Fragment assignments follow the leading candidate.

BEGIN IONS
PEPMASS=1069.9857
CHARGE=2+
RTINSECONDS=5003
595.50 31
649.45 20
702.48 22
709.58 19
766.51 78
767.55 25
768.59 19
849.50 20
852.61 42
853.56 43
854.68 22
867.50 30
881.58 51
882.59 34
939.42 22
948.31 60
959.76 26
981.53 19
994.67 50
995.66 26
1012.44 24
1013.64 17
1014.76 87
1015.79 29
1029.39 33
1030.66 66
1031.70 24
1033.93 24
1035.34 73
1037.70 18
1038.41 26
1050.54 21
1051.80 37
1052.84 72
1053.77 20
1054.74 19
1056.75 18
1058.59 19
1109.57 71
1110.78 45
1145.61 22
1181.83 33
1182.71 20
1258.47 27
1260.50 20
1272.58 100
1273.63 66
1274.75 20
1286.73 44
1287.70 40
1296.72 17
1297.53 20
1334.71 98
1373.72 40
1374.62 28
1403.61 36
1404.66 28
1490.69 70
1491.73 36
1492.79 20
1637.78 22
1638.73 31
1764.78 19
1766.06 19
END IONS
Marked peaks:
mz,ion
1272.58,y11
766.51,y7
1109.57,y10
1490.69,y13
1273.63,y11 isotope
1030.66,b8
948.31,y16^2
881.58,y8
994.67,y9
1373.72,b11
1403.61,y12
1491.73,y13 isotope
882.59,y8 isotope
595.50,y5
867.50,b7
1404.66,y12 isotope
1374.62,b11 isotope
1258.47,b10
995.66,y9 isotope
767.55,y7 isotope
1012.44,b8-H2O
1031.70,b8 isotope
1637.78,y14
702.48,y12^2
1145.61,b9
849.50,b7-H2O
649.45,b5
1764.78,b15
709.58,y6
1013.64,b8-H2O isotope
Proposed peptides: {"LMWAFSMYDLDGNGYISR": 0.99}
Elemental formula: C97H139N23O28S2
Precursor mass error: -1.5 ppm
Intensity explained: 51%
Cleavages seen: 12 of 17
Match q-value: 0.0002
From protein: Neuron-specific calcium-binding protein hippocalcin (Hpca, P84075)
Measured neutral mass: 2137.957 Da
Stretches of unproven order: L1-M2, W3-A4, G14-Y15, I16-R18

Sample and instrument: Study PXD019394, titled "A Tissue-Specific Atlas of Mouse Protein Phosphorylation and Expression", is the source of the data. The sample material stems from Mus musculus. Sample conditions: run type: fraction series; material: brain; extract: whole proteome, in-gel tryptic digest; fraction: 11. The enzyme used for digestion was trypsin. The peptide ions were fragmented by CID; the mass spectrometer was LTQ Orbitrap. Fragment masses are of low resolution, good to about 0.5 m/z.